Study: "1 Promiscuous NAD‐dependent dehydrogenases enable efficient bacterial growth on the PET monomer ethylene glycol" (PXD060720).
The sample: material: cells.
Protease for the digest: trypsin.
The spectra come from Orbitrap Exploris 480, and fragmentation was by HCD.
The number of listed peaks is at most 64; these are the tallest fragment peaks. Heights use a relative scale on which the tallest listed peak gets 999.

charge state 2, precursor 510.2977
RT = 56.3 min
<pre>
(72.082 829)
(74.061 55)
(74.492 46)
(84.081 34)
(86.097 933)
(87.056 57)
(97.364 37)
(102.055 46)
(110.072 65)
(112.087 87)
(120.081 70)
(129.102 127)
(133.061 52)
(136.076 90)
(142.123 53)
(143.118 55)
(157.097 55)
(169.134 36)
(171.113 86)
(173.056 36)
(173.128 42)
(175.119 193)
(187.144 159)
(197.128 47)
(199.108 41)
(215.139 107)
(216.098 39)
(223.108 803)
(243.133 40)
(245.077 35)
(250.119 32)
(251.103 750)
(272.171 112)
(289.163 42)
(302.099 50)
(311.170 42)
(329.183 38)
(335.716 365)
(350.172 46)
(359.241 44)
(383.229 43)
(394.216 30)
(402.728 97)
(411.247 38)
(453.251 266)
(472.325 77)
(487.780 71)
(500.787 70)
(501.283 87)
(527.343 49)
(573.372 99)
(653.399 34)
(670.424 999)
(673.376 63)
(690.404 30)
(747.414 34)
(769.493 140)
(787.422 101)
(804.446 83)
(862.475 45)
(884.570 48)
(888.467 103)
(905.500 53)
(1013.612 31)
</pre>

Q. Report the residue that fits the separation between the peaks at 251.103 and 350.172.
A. The peaks are 99.069 apart, matching valine (V) with residue mass 99.068.

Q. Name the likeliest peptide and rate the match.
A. SYVPTLAIR
How sure: 99%

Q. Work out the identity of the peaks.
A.
72.08	immonium V
74.06	immonium T
86.10	immonium L/I
112.09	immonium R-NH3
136.08	immonium Y
169.13	internal-VP-CO
171.11	internal-PT-CO
175.12	y1
187.14	internal-TL-CO
197.13	internal-VP
199.11	internal-PT
215.14	internal-TL
223.11	a2
251.10	b2
335.72	y6^2
350.17	b3
359.24	y3
383.23	internal-PTLA
472.33	y4
573.37	y5
653.40	y6-NH3
670.42	y6
769.49	y7

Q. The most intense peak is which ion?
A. The annotation at m/z 670.424 is y6, which stands for the last 6 residues (PTLAIR), charge 1+.

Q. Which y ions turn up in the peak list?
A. y1, y3, y4, y5, y6 and y7.

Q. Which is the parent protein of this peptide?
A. Uncharacterized protein (Pden_0444, A1AZ64), residues 7 to 15.

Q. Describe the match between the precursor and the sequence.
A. Theoretical m/z = 510.2978, thus error = -0.3 ppm.